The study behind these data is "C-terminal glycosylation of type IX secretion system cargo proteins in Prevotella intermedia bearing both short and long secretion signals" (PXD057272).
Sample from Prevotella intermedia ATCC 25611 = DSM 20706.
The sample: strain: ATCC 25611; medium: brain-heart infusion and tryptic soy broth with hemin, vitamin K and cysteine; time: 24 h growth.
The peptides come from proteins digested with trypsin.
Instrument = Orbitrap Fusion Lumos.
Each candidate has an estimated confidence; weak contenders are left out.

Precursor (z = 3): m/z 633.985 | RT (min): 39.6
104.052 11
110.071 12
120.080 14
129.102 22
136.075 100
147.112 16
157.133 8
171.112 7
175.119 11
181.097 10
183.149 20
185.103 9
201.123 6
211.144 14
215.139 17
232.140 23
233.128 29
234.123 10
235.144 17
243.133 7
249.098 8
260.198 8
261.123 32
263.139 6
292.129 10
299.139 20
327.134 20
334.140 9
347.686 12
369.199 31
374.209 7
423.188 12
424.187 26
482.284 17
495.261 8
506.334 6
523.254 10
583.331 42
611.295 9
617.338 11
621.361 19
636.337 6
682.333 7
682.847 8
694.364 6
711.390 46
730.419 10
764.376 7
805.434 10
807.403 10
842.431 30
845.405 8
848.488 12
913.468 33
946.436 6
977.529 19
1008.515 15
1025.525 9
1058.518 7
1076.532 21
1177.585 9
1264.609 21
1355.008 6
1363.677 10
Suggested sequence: LPYYVSTYAMQTIHGR [almost certain, 99%]
Bond coverage: 14 of 15
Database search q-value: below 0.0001
Order not shown by the fragments: L1-P2
Ion assignments:
| m/z | ion |
|---|---|
| 104.052 | immonium M |
| 110.071 | immonium H |
| 136.075 | immonium Y |
| 175.119 | y1 |
| 183.149 | a2 |
| 185.103 | y3^2 |
| 211.144 | b2 |
| 215.139 | int(TI) |
| 232.140 | y2 |
| 233.128 | int(PY-28) |
| 235.144 | int(YV-28) |
| 261.123 | int(PY) |
| 263.139 | int(YV) |
| 299.139 | int(YY-28) |
| 327.134 | int(YY) |
| 347.686 | y6-17^2 |
| 369.199 | y3 |
| 374.209 | b3 |
| 423.188 | int(STYA) |
| 424.187 | int(PYY) |
| 482.284 | y4 |
| 523.254 | int(PYYV) |
| 583.331 | y5 |
| 636.337 | b5 |
| 694.364 | y6-17 |
| 711.390 | y6 |
| 842.431 | y7 |
| 845.405 | y14^2 |
| 913.468 | y8 |
| 1058.518 | b9 |
| 1076.532 | y9 |
| 1177.585 | y10 |
| 1264.609 | y11 |
| 1363.677 | y12 |